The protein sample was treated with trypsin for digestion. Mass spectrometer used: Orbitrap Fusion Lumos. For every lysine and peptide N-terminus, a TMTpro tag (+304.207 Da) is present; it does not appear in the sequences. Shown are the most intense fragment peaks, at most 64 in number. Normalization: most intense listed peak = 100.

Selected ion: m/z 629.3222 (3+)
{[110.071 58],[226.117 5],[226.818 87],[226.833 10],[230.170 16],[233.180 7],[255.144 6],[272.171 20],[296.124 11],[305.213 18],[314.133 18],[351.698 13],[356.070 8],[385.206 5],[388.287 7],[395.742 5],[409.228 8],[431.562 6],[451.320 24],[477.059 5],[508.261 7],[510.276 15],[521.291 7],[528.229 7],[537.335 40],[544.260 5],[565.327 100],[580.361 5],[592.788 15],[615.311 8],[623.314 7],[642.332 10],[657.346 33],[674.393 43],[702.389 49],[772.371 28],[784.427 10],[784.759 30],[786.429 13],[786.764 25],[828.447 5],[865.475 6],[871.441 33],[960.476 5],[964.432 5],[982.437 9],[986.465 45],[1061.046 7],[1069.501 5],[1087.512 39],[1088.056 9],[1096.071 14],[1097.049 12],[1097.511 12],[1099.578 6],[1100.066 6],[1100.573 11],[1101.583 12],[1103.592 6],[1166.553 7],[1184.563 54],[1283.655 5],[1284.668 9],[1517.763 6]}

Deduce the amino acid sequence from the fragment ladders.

The neutral mass is 1884.945 Da for the 3+ precursor at m/z 629.3222.

The y ions, taken from the C-terminus, build up from water plus a proton (19.018):
y2 272.171: +253.153 = maybe P + R; order not shown
y3 409.228: +137.057 = H
y4 510.276: +101.048 = T
y5 657.346: +147.070 = F
y6 772.371: +115.025 = D
y7 871.441: +99.070 = V
y8 986.465: +115.024 = D
y9 1087.512: +101.047 = T
y10 1184.563: +97.051 = P
From the last y ion up to MH+: 701.39 = a gap of unknown composition

b series, N-terminal end first, starting from the mass of a proton (1.007):
b2 565.327: +564.320 = maybe L/I + M(+15.99), or P + Y, after taking off the terminal +304.21; order not shown
b3 702.389: +137.062 = H

Partial sequence: <564.320>HPTDVDFTH<253.153>.

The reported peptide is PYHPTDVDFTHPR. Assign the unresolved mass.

[TMTpro]-PY weighs 564.323, for the gap of 564.320.
PR weighs 253.154, for the gap of 253.153.
Whole peptide: calculated 1884.944 Da, measured 1884.945.

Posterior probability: 99%
Peaks accounted for:
  110.071 H immonium
  255.144 y(2)-NH3
  272.171 y(2)
  296.124 internal-PTD-H2O
  305.213 intact tag
  314.133 internal-PTD
  351.698 b(3)²⁺
  409.228 y(3)
  508.261 b(6)²⁺
  510.276 y(4)
  528.229 internal-PTDVD
  537.335 a(2)
  544.260 y(9)²⁺
  565.327 b(2)
  592.788 y(10)²⁺
  615.311 b(8)²⁺
  623.314 precursor-H2O³⁺
  657.346 y(5)
  674.393 a(3)
  702.389 b(3)
  772.371 y(6)
  871.441 y(7)
  986.465 y(8)
  1069.501 y(9)-H2O
  1087.512 y(9)
  1166.553 y(10)-H2O
  1184.563 y(10)